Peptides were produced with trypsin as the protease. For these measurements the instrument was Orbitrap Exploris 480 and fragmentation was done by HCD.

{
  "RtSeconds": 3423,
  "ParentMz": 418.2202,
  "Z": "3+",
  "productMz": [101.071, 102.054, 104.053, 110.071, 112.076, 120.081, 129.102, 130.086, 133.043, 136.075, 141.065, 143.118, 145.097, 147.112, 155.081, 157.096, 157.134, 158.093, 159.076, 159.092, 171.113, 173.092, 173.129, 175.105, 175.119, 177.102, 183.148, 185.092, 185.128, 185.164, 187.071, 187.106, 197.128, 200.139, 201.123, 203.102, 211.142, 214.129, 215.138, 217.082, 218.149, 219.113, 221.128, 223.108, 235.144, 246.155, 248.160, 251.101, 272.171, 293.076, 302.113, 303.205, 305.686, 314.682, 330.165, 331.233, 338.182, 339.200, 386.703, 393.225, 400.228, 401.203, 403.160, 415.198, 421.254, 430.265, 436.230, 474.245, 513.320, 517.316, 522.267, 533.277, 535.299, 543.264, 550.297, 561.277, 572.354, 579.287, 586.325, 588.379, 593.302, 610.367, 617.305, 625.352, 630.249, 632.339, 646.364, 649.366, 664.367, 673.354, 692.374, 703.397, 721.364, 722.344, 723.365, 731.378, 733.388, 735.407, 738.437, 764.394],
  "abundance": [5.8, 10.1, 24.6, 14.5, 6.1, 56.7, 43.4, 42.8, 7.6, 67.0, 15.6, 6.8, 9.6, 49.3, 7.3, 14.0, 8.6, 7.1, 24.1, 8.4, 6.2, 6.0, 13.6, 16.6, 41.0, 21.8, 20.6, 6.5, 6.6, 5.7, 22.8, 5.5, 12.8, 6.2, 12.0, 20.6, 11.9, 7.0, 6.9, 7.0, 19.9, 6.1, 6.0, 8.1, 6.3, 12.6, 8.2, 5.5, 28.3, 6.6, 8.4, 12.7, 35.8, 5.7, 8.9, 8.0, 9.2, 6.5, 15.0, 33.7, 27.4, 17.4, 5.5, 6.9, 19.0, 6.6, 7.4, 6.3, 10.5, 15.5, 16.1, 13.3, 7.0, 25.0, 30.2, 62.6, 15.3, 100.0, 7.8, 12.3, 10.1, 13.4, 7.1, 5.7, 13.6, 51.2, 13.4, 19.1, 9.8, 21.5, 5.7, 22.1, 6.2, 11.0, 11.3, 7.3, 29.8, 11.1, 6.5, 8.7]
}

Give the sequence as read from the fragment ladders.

Charge 3+ and m/z 418.2202 put the neutral mass of the precursor at 1251.639 Da.

y ions: C-terminus first, starting mass water plus a proton (19.018):
y1 175.119: +156.101 = R
y2 246.155: +71.036 = A
y3 393.225: +147.070 = F
y4 522.267: +129.042 = E
y5 579.287: +57.020 = G
y6 692.374: +113.087 = L/I
Delta (MH+ - last y): 560.27 = a stretch that the mass alone does not identify

The b ladder begins at 1.007 (a proton) and is read from the N-terminus:
b2 214.129: +213.122 = a gap that could be G + R, or N + V
b4 474.245: +260.116 = a gap that could be L/I + M(+15.99), or P + Y
b5 561.277: +87.032 = S
b7 731.378: +170.101 = a gap that could be A + V, or G + L/I

Reading, N- to C-terminus: [gap 213.122][gap 260.116]SLGEFAR (unresolved stretches are given as masses). Leu and Ile weigh the same, so both are written L.

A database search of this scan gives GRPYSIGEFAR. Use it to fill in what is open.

The gap of 213.122 is GR, calculated 213.123.
The gap of 260.116 is PY, calculated 260.116.
Its calculated mass is 1251.636 Da, and the precursor gives 1251.639.

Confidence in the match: 99%
Explained peaks: 102.054 is imm E; 120.081 is imm F; 136.075 is imm Y; 158.093 is y1-17; 175.119 is y1; 214.129 is b2; 246.155 is y2; 393.225 is y3; 474.245 is b4; 522.267 is y4; 543.264 is b5-18; 561.277 is b5; 579.287 is y5; 692.374 is y6; 731.378 is b7
Another precursor seems to contribute: TTDWLAK (2+), giving 147.112 is y1; 203.102 is b2; 218.149 is y2; 331.233 is y3; 517.316 is y4; 632.339 is y5; 733.388 is y6